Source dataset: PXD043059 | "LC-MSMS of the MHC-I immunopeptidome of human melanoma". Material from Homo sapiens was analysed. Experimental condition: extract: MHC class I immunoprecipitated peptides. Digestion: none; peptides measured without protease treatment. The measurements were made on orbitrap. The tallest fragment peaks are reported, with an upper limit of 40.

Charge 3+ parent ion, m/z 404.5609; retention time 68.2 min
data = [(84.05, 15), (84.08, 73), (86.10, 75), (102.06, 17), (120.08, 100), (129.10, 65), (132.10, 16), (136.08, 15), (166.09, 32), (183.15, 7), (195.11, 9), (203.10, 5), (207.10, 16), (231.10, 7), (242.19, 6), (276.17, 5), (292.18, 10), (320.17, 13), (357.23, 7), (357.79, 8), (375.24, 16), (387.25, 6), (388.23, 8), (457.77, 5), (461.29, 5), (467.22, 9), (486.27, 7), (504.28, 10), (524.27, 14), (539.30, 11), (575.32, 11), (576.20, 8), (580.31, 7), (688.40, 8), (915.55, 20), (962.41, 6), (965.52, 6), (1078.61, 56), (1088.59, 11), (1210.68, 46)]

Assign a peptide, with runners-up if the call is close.
KFVEALKTEF, very high, 99%

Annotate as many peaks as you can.
120.08 immonium F | 86.10 immonium L/I | 84.08 immonium K-NH3 | 166.09 y1 | 102.06 immonium E | 375.24 b3 | 84.05 immonium E-H2O | 524.27 y4 | 575.32 b5 | 504.28 b4 | 688.40 b6 | 357.23 b3-H2O | 486.27 b4-H2O | 276.17 b2

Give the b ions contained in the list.
b2, b3, b4, b5 and b6.

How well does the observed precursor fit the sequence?
The calculated m/z equals 404.5605; accordingly, the error equals +0.9 ppm.

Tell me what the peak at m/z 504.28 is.
m/z 504.28, ion b4, the first 4 residues (KFVE), charge 1+.